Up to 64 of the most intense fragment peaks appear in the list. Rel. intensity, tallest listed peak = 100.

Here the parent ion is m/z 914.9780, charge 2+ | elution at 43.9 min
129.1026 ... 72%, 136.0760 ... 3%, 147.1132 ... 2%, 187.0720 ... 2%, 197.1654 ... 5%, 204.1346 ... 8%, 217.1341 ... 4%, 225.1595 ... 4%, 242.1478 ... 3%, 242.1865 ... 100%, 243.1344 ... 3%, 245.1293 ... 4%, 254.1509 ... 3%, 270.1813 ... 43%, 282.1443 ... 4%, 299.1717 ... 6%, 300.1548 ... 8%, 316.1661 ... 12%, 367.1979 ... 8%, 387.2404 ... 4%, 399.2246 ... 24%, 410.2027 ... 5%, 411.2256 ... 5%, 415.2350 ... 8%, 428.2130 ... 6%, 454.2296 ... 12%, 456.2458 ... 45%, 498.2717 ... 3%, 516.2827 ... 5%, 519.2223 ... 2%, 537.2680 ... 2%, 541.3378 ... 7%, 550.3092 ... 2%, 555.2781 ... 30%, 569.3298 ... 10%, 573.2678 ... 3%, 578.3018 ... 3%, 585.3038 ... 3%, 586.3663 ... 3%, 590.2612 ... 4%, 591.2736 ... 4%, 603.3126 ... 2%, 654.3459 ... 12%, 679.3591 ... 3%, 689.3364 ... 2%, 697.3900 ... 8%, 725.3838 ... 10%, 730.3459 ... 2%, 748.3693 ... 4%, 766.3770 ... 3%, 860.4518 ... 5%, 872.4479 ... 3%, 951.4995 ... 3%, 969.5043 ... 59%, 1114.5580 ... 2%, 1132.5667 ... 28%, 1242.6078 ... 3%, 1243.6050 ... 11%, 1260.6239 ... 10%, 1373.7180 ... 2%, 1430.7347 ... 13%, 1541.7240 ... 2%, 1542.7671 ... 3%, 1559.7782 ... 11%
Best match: (cam)-VLEGLQYPFAVTSYGK 0.75
Labelled peaks:
a1+: 129.1026
imm(Y): 136.0760
y1+: 147.1132
EG internal: 187.0720
y2+: 204.1346
PF-CO internal: 217.1341
LQ internal: 242.1478
a2+: 242.1865
LE internal: 243.1344
PF internal: 245.1293
b2+: 270.1813
LEG-H2O internal: 282.1443
GLQ internal: 299.1717
LEG internal: 300.1548
PFA internal: 316.1661
y3+: 367.1979
b3+: 399.2246
PFAV internal: 415.2350
y8-NH3++: 428.2130
y4+: 454.2296
b4+: 456.2458
PFAVT internal: 516.2827
y5-H2O+: 537.2680
a5+: 541.3378
y5+: 555.2781
b5+: 569.3298
PFAVTS internal: 603.3126
y6+: 654.3459
b6+: 697.3900
y7+: 725.3838
b7+: 860.4518
y8+: 872.4479
y9-H2O+: 951.4995
y9+: 969.5043
y10-H2O+: 1114.5580
y10+: 1132.5667
y11-H2O+: 1242.6078
y11-NH3+: 1243.6050
y11+: 1260.6239
y12+: 1373.7180
y13+: 1430.7347
y14+: 1559.7782

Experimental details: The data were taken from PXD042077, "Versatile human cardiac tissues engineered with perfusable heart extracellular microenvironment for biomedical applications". Organism of origin: Sus scrofa domesticus. Recorded for this sample: material: decellularized heart extracellular matrix hydrogel. Digestion of the proteins employed trypsin. MS/MS on Q Exactive HF, fragmentation by HCD.